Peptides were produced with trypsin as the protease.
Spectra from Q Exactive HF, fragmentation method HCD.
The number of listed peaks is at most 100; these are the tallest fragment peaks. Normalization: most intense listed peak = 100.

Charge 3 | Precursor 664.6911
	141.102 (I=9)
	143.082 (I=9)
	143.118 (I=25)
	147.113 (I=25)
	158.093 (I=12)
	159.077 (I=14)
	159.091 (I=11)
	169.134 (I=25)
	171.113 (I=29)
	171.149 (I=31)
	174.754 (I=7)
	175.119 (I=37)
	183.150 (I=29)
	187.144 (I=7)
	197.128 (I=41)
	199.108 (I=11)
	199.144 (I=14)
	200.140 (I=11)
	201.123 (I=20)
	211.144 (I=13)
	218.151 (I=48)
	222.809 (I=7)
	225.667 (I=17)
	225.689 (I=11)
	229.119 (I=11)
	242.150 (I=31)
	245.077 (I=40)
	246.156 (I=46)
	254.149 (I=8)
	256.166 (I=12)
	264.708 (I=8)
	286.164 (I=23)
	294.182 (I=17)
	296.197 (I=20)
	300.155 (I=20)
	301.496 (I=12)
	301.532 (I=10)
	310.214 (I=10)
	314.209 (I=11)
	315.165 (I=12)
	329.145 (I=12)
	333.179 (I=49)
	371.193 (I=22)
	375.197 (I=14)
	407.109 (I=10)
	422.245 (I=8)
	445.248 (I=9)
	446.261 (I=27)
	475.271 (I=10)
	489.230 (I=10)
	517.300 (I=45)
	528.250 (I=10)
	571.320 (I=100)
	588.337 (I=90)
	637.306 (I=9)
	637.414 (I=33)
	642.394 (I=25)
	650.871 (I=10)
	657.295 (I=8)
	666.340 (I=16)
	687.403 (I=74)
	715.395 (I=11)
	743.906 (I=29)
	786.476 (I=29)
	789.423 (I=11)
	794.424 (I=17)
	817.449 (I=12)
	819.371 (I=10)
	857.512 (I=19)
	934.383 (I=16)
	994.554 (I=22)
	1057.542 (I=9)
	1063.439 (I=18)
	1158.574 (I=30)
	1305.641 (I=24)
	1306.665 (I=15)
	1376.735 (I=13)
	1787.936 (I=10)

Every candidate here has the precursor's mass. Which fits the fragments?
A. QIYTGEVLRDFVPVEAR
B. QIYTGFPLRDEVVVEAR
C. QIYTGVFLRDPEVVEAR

A
Count the b and y ions that match: 11 for A, 7 for B and 7 for C.

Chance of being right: 99%
Peak annotations: 175.119 y1, 246.156 y2, 375.197 y3, 571.320 y5, 286.164 y5^2, 817.449 y7, 650.871 y11^2, 715.395 y12^2, 743.906 y13^2, 794.424 y14^2, 242.150 b2, 158.093 y1-NH3, 229.119 y4-NH3^2, 489.230 b4-NH3, 1158.574 b10-NH3, 1305.641 b11-NH3, 296.197 internal VPV, 300.155 internal VEA